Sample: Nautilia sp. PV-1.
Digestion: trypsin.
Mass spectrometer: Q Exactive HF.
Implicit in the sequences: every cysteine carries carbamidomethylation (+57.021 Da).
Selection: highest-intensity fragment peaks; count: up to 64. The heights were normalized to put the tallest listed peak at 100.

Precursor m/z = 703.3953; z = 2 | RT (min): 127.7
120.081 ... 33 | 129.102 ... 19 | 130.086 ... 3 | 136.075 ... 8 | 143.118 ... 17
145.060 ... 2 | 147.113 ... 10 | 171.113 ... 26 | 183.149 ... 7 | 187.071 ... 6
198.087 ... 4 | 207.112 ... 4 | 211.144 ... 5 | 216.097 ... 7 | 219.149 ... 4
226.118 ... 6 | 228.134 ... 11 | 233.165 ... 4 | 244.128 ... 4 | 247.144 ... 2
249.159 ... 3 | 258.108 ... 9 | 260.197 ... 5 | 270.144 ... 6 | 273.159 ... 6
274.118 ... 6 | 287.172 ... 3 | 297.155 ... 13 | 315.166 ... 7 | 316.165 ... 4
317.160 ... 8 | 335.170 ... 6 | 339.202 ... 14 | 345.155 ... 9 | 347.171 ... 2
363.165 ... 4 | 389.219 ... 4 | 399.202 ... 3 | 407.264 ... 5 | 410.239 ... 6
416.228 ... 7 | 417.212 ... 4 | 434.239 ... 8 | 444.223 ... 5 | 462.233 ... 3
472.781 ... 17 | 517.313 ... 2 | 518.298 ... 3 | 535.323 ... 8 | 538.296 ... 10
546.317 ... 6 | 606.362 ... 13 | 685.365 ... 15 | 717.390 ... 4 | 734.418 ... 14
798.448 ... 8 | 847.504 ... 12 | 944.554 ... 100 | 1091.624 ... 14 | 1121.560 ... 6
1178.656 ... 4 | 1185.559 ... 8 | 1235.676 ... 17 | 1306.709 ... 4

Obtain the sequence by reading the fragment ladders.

Precursor neutral mass is 1404.776 Da (m/z 703.3953, charge state 2+).

y fragments, read from the C-terminus, starting with one water and one proton (19.018):
y1 147.113: +128.095 = K
y2 260.197: +113.084 = L/I
y3 407.264: +147.067 = F
y4 535.323: +128.059 = Q
y5 606.362: +71.039 = A
y6 734.418: +128.056 = Q
y7 847.504: +113.086 = L/I
y8 944.554: +97.050 = P
y9 1091.624: +147.070 = F
y10 1178.656: +87.032 = S
y11 1235.676: +57.020 = G
y12 1306.709: +71.033 = A
MH+ minus the last y ion: 99.07 = V

Reading the b ions from the N-terminus, with a proton (1.007) as the start:
b2 171.113: +170.106 = possibly A + V, or G + L/I (order not shown)
b3 228.134: +57.021 = G
b4 315.166: +87.032 = S
b5 462.233: +147.067 = F

VAGSFPLQAQFIK is the matched peptide, and its calculated mass is 1404.777 Da. Caveat: nothing in these steps tells L from I.

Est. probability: 0.99
Fragment annotation: {"120.08": "immonium F", "129.10": "y1-H2O", "130.09": "y1-NH3", "143.12": "a2", "145.06": "internal GS", "147.11": "y1", "171.11": "b2", "183.15": "internal PL-CO", "198.09": "internal AGS-H2O", "211.14": "internal PL", "216.10": "internal AGS", "228.13": "b3", "260.20": "y2", "287.17": "a4", "297.16": "b4-H2O", "315.17": "b4", "339.20": "internal PLQ", "347.17": "internal AQF", "363.17": "internal AGSF", "389.22": "internal QFI", "407.26": "y3", "410.24": "internal PLQA", "434.24": "a5", "444.22": "b5-H2O", "462.23": "b5", "472.78": "y8^2", "517.31": "y4-H2O", "518.30": "y4-NH3", "535.32": "y4", "538.30": "internal PLQAQ", "546.32": "y9^2", "606.36": "y5", "685.37": "internal PLQAQF", "717.39": "y6-NH3", "734.42": "y6", "847.50": "y7", "944.55": "y8", "1091.62": "y9", "1178.66": "y10", "1235.68": "y11", "1306.71": "y12"}